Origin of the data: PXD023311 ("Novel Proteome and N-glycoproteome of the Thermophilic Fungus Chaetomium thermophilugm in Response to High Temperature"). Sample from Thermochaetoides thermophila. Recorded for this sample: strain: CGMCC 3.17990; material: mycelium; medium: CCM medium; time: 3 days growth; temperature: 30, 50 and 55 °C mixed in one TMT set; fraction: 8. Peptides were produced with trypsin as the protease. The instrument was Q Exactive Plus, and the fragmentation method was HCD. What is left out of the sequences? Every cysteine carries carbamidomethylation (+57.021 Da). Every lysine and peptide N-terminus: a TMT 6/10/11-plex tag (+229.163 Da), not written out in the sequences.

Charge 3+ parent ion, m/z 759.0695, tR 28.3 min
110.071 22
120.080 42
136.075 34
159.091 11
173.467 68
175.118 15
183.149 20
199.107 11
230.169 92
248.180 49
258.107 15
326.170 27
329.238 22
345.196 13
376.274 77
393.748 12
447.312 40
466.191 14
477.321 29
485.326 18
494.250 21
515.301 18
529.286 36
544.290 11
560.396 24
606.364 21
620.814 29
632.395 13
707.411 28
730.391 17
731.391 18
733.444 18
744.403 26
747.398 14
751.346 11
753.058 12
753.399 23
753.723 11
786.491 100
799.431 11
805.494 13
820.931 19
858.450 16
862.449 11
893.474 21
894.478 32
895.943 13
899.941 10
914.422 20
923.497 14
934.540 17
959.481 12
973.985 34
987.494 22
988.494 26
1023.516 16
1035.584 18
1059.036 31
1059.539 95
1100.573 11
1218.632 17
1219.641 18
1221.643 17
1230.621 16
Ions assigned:
120.080	imm(F)
230.169	intact tag
329.238	b1
376.274	y1
466.191	int(D[Cation:Na]ISQ)
477.321	y2
485.326	b3
606.364	y3
632.395	b4
707.411	y4
733.444	b5
753.399	precursor-NH3+++
893.474	b6
895.943	y13++
973.985	y15++
1035.584	y7
Match: VGVFTCPIDISQTETK with a sodium ion in place of a proton (+21.982 Da); the site is not settled
Probability correct: 90%
Species: Chaetomium thermophilum